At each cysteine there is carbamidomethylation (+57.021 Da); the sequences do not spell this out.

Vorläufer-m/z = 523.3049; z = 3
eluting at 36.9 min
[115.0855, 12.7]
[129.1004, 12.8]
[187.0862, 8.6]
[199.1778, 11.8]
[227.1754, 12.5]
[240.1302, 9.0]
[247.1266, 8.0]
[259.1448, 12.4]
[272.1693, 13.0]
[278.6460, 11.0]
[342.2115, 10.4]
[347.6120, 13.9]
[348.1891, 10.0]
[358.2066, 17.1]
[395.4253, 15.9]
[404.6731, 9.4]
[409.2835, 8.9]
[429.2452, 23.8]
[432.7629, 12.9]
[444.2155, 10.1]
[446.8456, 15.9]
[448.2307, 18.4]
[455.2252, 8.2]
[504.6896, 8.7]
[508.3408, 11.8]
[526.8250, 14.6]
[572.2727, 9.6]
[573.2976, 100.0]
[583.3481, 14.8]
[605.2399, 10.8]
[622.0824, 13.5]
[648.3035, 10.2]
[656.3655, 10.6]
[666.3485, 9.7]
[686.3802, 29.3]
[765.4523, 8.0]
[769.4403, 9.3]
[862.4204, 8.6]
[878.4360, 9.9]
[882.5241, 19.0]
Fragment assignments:
* 358.2066 = y4+
* 429.2452 = y5+
* 573.2976 = y7+
* 686.3802 = y8+
* 227.1754 = b2+
* 583.3481 = b5+
* 769.4403 = b7+
* 882.5241 = b8+
* 129.1004 = y1-H2O+
* 199.1778 = a2+
ID: LILNEVSLLGSAPGGK (highly likely)
Modifications: none
Elemental formula: C70H122N18O22
Precursor error: -3.3 ppm
Share of listed intensity explained: 43%
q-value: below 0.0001
Protein: Aldehyde oxidase (AOX1, Q06278)
Organism: Homo sapiens
Observed mass: 1566.893 Da
Residues the ladder does not order: L3-E5, V6-S7, G10-S11, P13-K16

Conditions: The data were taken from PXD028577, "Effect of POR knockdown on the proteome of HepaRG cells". Sample from Homo sapiens. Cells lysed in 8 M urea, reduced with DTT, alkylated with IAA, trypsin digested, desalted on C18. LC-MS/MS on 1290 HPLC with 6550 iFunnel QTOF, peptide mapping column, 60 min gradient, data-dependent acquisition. Proteins were proteolysed with trypsin. MS instrument: 6550 iFunnel Q-TOF LC/MS.